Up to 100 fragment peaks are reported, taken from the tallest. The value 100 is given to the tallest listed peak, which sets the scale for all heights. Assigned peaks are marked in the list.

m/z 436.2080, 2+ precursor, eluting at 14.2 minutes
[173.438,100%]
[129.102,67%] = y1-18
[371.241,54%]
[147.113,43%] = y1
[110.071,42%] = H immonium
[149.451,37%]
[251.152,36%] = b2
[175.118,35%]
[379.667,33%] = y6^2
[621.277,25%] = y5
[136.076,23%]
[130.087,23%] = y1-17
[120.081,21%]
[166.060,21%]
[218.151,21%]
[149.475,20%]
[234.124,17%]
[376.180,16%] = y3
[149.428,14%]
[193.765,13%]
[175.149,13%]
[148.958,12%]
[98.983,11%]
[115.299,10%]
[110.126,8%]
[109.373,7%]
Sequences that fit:
1. LHMNNDK | fairly high
Monoisotopic mass: 870.4018 Da
Precursor error: -0.4 ppm
Matched intensity: 40%
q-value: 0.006
Source protein: DNA polymerase III, beta subunit (dnaN, D5RFT5)
Position in protein: 261-267

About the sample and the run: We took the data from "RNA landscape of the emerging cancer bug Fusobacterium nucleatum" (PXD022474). Sample species: Fusobacterium nucleatum subsp. nucleatum ATCC 23726. Proteolysis was carried out with trypsin. Precursors were fragmented using HCD; instrument: Orbitrap Fusion.